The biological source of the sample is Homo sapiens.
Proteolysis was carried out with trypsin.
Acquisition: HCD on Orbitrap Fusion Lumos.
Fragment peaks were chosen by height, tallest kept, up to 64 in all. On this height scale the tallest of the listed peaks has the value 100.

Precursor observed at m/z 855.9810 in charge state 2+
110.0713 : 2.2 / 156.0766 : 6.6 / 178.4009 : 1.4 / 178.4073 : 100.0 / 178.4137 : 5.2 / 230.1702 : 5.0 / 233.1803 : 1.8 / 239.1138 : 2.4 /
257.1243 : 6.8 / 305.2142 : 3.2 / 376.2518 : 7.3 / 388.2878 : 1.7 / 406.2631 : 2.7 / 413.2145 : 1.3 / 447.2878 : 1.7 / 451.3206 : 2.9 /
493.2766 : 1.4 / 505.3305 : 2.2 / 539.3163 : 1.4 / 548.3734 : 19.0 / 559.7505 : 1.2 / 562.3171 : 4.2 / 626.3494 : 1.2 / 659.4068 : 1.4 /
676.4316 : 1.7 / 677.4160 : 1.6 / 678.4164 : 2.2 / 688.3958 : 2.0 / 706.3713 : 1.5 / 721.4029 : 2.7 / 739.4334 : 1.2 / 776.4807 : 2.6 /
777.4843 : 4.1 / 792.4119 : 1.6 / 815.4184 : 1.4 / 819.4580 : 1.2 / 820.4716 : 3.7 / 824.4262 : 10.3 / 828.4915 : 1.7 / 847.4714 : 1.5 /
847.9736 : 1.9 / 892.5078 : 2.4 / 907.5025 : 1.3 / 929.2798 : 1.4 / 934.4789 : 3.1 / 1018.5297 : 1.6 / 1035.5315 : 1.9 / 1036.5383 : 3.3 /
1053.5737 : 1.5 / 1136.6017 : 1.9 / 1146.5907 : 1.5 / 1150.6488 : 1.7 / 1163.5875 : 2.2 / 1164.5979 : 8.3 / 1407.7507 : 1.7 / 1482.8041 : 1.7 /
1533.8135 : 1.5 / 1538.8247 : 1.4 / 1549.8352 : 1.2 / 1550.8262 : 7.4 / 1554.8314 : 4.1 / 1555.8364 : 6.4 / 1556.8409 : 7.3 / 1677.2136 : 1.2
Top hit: [TMTpro]-AADGSLDTQPK[TMTpro], 0.99
Chemical formula: C61[13C]14H125N15[15N]4O25; Share of listed intensity explained: 21%; Cleavages seen: 9 of 10; From protein: Transcription factor E2-alpha (TCF3, P15923); Protein positions: 161-171; Neutral mass: 1709.947 Da
Peaks accounted for: 305.2142 is intact tag, 376.2518 is b(1), 447.2878 is b(2), 451.3206 is y(1), 548.3734 is y(2), 562.3171 is b(3), 659.4068 is y(3)-NH3, 676.4316 is y(3), 706.3713 is b(5), 777.4843 is y(4), 819.4580 is b(6), 847.4714 is parent-NH3^2+, 847.9736 is parent-NH3^2+ M+1, 892.5078 is y(5), 934.4789 is b(7), 1035.5315 is b(8), 1163.5875 is b(9)